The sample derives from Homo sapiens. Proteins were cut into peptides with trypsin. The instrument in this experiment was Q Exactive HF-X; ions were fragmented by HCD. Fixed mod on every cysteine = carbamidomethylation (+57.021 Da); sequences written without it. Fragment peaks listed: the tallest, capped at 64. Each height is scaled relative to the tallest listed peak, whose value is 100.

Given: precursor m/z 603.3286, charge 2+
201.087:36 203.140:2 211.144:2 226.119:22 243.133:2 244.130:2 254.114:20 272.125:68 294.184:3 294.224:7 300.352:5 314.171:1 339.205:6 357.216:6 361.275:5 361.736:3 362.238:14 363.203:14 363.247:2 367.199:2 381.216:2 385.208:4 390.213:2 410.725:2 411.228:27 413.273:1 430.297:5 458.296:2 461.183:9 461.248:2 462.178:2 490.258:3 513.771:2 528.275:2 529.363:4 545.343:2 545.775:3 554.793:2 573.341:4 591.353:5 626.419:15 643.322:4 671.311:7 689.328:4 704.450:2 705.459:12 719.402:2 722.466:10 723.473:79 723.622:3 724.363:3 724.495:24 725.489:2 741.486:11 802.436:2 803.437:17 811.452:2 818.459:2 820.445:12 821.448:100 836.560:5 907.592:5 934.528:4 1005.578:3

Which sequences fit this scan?
EAALPPVS[+79.9663]PLK[+4.0251], very strong

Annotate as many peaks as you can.
- b2, 201.087
- int(LP), 211.144
- a3, 244.130
- b3-H2O, 254.114
- b3, 272.125
- int(PPV), 294.184
- a4, 357.216
- y3, 361.275
- y7-H3PO4²⁺, 362.238
- b4-H2O, 367.199
- b4, 385.208
- y7²⁺, 411.228
- y4-H3PO4, 430.297
- int(PPVS[+79.9663]), 461.183
- y4, 528.275
- y5-H3PO4, 529.363
- y6-H3PO4, 626.419
- y7-H3PO4, 723.473
- y7-H2O, 803.437
- y7, 821.448
- y8-H3PO4, 836.560
- y9-H3PO4, 907.592
- y8, 934.528
- y9, 1005.578

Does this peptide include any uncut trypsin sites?
Missed sites: 0.

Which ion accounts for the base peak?
m/z: 821.448 | Ion: y7 | Description: the last 7 residues (PPVSPLK), charge 1+

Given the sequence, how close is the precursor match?
The computed m/z is 603.3276; the error is therefore +1.7 ppm.

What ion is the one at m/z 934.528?
m/z 934.528 is identified as y8, representing the last 8 residues (LPPVSPLK), charge 1+.